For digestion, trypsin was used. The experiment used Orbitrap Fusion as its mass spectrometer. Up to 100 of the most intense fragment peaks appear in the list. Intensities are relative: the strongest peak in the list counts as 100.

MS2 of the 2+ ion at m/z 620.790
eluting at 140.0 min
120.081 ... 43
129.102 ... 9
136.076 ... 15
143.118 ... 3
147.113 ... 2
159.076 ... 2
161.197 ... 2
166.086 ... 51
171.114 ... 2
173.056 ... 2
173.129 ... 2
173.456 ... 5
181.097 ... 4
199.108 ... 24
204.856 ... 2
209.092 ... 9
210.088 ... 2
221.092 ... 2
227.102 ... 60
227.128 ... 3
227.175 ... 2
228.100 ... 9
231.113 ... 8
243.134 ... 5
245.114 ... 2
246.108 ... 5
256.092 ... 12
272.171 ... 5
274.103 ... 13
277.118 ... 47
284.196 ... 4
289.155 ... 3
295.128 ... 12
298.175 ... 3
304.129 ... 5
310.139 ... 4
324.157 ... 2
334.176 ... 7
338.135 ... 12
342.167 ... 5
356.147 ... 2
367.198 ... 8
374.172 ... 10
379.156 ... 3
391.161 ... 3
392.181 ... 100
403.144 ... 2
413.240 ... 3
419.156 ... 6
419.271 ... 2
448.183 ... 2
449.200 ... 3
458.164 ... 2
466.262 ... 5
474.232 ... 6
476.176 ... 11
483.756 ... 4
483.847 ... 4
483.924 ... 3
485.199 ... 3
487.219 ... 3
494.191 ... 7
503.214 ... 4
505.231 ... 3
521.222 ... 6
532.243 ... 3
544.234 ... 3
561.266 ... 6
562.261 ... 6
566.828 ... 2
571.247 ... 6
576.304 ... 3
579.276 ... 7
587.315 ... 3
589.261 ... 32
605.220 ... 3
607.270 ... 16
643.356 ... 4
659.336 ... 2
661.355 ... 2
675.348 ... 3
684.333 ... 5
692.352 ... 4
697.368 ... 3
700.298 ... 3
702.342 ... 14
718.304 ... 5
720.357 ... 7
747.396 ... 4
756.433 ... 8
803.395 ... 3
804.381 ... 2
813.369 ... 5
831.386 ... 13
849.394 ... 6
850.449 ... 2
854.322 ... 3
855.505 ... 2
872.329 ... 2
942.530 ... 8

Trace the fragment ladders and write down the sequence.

The precursor, m/z 620.790 with charge state 2+, has neutral mass 1239.565 Da.

y ladder (C-terminus first), start = water + proton (19.018):
y1 166.086: +147.068 = F
y2 295.128: +129.042 = E
y3 392.181: +97.053 = P
y4 521.222: +129.041 = E
y6 747.396: +226.174 = perhaps L/I + L/I
Delta (MH+ - last y): 493.18 = a gap (residues unknown)

Series: b; read from: N-terminus; start: a proton (1.007):
b2 173.056: +172.049 = a gap that may be D + G (this step gives no order)
b3 274.103: +101.047 = T
b5 494.191: +220.088 = a gap that may be G + Y (this step gives no order)
b6 607.270: +113.079 = L/I
b7 720.357: +113.087 = L/I
b8 849.394: +129.037 = E
Between the last b ion and the whole peptide (MH+ - H2O): 373.17 = a gap (residues unknown)

Partial sequence: (172.049 Da)T(220.088 Da)LLEPEF. I and L are not distinguished.

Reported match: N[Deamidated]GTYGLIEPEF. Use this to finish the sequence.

172.049 = N[Deamidated]G (calculated 172.048)
220.088 = YG (calculated 220.085)
The whole peptide comes to 1239.566 Da, against 1239.565 measured.

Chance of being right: 99%
Peak annotations: 120.08 F immonium, 136.08 Y immonium, 143.12 internal-GL-CO, 159.08 internal-GT, 166.09 y(1), 171.11 internal-GL, 173.06 b(2), 199.11 internal-EP-CO, 209.09 internal-EP-H2O, 221.09 internal-YG, 227.10 internal-EP, 227.18 internal-LI, 243.13 internal-IE, 246.11 a(3), 256.09 b(3)-H2O, 274.10 b(3), 277.12 y(2)-H2O, 284.20 internal-GLI, 295.13 y(2), 334.18 internal-YGL, 338.14 internal-EPE-H2O, 356.15 internal-EPE, 374.17 y(3)-H2O, 392.18 y(3), 413.24 internal-GLIE, 419.16 b(4)-H2O, 476.18 b(5)-H2O, 494.19 b(5), 503.21 y(4)-H2O, 521.22 y(4), 579.28 a(6), 589.26 b(6)-H2O, 607.27 b(6), 702.34 b(7)-H2O, 720.36 b(7), 747.40 y(6), 831.39 b(8)-H2O, 849.39 b(8)